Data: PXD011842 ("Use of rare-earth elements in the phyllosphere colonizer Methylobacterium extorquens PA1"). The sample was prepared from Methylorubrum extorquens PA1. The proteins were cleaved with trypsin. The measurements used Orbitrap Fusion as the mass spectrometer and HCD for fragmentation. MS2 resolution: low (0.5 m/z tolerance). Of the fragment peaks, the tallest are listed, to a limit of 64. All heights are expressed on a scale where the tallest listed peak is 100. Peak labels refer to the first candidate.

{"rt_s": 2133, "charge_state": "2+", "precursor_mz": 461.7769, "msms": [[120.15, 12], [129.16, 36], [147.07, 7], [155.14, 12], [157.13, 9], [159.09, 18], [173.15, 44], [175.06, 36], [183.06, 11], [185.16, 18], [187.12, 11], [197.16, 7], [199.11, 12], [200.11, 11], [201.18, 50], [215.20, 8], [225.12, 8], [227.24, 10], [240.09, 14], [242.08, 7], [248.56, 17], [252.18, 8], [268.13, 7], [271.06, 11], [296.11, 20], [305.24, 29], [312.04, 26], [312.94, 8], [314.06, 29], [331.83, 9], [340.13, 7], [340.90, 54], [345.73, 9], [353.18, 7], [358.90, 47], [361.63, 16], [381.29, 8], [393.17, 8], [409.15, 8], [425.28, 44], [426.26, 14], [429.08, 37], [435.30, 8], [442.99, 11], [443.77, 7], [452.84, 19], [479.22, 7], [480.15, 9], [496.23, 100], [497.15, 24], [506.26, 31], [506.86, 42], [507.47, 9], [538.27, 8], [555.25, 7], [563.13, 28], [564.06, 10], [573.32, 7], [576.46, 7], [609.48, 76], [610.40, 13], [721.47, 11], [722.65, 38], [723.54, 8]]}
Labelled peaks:
175.06 → y1 +R
312.04 → y2 +H
425.28 → y3 +L
496.23 → y4 +A
609.48 → y5 +L
305.24 → y5²⁺
722.65 → y6 +L
201.18 → b2 +EA
314.06 → b3 +L
157.13 → y1-H2O
479.22 → y4-NH3
183.06 → b2-H2O
296.11 → b3-H2O
409.15 → b4-H2O
173.15 → a2
452.84 → precursor-H2O²⁺
426.26 → y3 M+1
497.15 → y4 M+1
610.40 → y5 M+1
723.54 → y6 M+1
Interpretation: EALLALHR [confident]
Error: -0.4 ppm; Stretches of unproven order: E1-A2